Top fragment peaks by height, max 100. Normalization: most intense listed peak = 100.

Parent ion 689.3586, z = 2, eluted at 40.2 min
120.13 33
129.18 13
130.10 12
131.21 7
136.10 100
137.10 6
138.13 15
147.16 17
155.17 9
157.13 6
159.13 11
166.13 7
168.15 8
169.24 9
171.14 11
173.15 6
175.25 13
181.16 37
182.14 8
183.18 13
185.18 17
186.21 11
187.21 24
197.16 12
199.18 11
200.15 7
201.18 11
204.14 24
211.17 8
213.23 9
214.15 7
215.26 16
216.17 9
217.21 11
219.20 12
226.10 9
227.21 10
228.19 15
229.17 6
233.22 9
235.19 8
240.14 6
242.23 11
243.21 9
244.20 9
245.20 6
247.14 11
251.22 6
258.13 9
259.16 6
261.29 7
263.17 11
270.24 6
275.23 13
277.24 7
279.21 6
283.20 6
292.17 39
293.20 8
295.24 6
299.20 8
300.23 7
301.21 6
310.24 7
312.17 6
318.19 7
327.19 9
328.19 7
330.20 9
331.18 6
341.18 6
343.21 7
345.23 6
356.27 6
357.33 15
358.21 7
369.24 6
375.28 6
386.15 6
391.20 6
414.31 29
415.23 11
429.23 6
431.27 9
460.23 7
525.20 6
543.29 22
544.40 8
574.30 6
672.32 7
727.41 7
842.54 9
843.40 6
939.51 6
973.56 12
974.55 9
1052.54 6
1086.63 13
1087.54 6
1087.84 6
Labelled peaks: y(1) +K (147.16) | y(3) +PL (357.33) | y(4) +G (414.31) | y(5) +E (543.29) | y(7) +AI (727.41) | y(8) +D (842.54) | y(9) +M (973.56) | y(10) +I (1086.63) | b(2) +YQ (292.17) | y(1)-H2O (129.18) | y(2)-H2O (242.23) | b(2)-NH3 (275.23) | y(4) iso1 (415.23) | y(5) iso1 (544.40) | y(8) iso1 (843.40) | y(9) iso1 (974.55) | y(10) iso1 (1087.54)
Best match: YQIMDAIEGPLK, very strong
Chemical formula: C62H100N14O19S
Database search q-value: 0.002
Source protein: Uncharacterized protein LOC412196 (LOC412196, A0A7M7R7X5)
Residues: 393-404
Protein's organism: Apis mellifera
Precursor neutral mass: 1376.703 Da

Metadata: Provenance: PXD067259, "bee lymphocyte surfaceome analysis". The sample originates from Apis mellifera. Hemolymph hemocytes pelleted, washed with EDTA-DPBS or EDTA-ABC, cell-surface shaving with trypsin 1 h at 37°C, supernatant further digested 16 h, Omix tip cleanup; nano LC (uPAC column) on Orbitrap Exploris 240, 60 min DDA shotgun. Sample details: material: hemocytes; extract: cell-surface tryptic shaving peptides. Proteins were subjected to digestion with trypsin. The mass spectrometer used was Orbitrap Exploris 240, with HCD as the fragmentation method. Fragment masses are of low resolution, good to about 0.5 m/z.